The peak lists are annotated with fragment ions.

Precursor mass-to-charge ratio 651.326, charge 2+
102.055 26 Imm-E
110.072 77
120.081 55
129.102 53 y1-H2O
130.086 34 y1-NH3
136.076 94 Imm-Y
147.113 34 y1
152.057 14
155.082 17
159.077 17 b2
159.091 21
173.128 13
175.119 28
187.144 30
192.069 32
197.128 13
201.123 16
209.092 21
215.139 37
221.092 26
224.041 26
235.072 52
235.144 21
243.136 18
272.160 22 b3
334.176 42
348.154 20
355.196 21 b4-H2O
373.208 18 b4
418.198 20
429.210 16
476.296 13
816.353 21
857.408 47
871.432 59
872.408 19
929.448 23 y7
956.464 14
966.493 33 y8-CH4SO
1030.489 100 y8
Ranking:
1) TGITIMYM[Oxidation]VEK | 60%
2) TGITIM[Oxidation]YMVEK | 40%
Protein match: Methionyl-tRNA formyltransferase (fmt, P94463) | Species: Bacillus subtilis

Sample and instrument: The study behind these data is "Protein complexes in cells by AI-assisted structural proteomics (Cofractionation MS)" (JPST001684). Sample species: Bacillus subtilis subsp. subtilis str. 168. Conditions of this sample: strain: 168. Enzymatic digestion was performed using trypsin. Instrument of acquisition: Q Exactive.